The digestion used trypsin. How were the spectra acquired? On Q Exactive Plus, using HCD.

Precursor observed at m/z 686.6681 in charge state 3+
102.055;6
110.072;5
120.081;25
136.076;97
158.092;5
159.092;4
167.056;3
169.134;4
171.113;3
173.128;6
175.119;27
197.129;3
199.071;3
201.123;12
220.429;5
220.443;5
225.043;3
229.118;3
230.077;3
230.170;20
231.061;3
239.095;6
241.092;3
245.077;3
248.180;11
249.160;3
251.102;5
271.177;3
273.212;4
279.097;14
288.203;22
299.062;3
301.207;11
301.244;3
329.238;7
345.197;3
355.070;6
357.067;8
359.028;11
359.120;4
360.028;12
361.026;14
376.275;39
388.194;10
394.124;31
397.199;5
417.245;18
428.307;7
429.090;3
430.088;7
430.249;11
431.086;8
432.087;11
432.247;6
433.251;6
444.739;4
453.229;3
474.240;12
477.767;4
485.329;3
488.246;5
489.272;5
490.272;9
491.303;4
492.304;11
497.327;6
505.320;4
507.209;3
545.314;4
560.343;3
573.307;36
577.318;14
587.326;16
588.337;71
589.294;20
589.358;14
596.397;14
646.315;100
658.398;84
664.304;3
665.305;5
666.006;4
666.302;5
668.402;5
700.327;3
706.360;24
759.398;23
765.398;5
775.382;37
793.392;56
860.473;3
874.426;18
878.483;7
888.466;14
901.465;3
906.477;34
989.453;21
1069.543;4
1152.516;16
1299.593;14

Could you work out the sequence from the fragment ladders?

The 3+ precursor at m/z 686.6681 corresponds to a neutral mass of 2056.982 Da.

The y ladder begins at 19.018 (water plus a proton) and is read from the C-terminus:
y1 175.119: +156.101 = R
y2 288.203: +113.084 = L/I
y3 417.245: +129.042 = E
y5 589.294: +172.049 = a gap that could be D + G
y6 646.315: +57.021 = G
y7 759.398: +113.083 = L/I
y8 874.426: +115.028 = D
y9 989.453: +115.027 = D
y10 1152.516: +163.063 = Y
Mass difference, last y ion to MH+: 905.47 = an unassigned stretch

With a proton (1.007) as the starting point, the b ladder from the N-terminus reads:
b1 301.207: +300.200 = A with the terminal +229.16
b2 430.249: +129.042 = E
b3 577.318: +147.069 = F
b4 706.360: +129.042 = E
b5 793.392: +87.032 = S
b6 906.477: +113.085 = L/I
b7 1069.543: +163.066 = Y
b9 1299.593: +230.050 = possibly D + D

Putting the steps together: [TMT6plex]-AEFESLYDDLG{172.049}ELR. This is not a full sequence. L is written for L/I.

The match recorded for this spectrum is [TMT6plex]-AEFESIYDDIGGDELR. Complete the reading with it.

GD accounts for the 172.049 gap (calc. 172.048).
Peptide mass: 2056.979 Da (calculated).

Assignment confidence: almost certain
What each peak is:
| m/z | ion |
|---|---|
| 646.32 | y6 |
| 136.08 | imm. Y |
| 793.39 | b5 |
| 775.38 | b5-H2O |
| 906.48 | b6 |
| 394.12 | internal-YDD |
| 175.12 | y1 |
| 120.08 | imm. F |
| 706.36 | b4 |
| 759.40 | y7 |
| 288.20 | y2 |
| 989.45 | y9 |
| 230.17 | intact tag |
| 589.29 | y5 |
| 874.43 | y8 |
| 417.25 | y3 |
| 1152.52 | y10 |
| 1299.59 | b9 |
| 888.47 | b6-H2O |
| 577.32 | b3 |
| 279.10 | internal-YD |
| 201.12 | internal-SI |
| 430.25 | b2 |
| 301.21 | b1 |
| 878.48 | a6 |
| 173.13 | internal-SI-CO |
| 102.06 | imm. E |
| 251.10 | internal-YD-CO |
| 765.40 | a5 |
| 158.09 | y1-NH3 |
| 359.12 | internal-GGDE |
| 1069.54 | b7 |
| 273.21 | a1 |
| 271.18 | y2-NH3 |
| 245.08 | internal-DE |
| 229.12 | internal-DI |
| 231.06 | internal-DD |
| 230.08 | internal-GGD |
| 507.21 | internal-IYDD |
| 171.11 | internal-IG |